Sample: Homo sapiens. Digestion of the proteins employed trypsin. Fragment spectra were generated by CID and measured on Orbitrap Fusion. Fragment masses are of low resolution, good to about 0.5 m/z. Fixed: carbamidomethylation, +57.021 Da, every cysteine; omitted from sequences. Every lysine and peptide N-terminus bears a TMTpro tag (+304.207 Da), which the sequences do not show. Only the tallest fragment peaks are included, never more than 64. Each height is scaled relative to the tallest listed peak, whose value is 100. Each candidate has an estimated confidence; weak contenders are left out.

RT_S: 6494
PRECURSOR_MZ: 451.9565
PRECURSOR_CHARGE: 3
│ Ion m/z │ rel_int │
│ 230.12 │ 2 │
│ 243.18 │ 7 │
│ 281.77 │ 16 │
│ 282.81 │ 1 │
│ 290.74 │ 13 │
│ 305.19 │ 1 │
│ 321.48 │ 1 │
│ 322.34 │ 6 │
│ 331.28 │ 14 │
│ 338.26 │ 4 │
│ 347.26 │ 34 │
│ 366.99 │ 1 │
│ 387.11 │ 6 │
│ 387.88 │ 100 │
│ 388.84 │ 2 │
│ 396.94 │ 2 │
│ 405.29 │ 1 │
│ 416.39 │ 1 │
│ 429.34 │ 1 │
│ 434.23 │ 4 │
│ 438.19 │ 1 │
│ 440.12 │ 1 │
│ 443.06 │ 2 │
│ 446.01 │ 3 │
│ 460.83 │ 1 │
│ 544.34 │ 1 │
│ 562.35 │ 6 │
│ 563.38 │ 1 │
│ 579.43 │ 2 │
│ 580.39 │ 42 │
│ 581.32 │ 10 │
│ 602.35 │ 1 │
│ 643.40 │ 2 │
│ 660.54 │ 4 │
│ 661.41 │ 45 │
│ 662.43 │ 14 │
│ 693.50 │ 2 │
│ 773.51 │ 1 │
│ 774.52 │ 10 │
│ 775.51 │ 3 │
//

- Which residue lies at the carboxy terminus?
  Lysine, i.e. K.

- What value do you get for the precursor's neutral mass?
  1352.848 Da, the result of (m/z minus 1.00728) times 3.

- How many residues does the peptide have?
  Residues: 7.

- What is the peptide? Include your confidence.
  VASVLEK
Certainty: strong

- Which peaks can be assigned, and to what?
  b3 2+ or y2-H2O 2+ 281.77, y2 2+ 290.74, b4-H2O 2+ 322.34, b4 2+ 331.28, y3 2+ 347.26, b5 2+ 387.88, y1-NH3 434.23, p-H2O 3+ 446.01, y2 580.39, y2 13C 581.32, b4 661.41, b4 13C 662.43, b5 774.52

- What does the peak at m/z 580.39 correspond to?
  The m/z 580.39 peak is y2, meaning the last 2 residues (EK), charge 1+.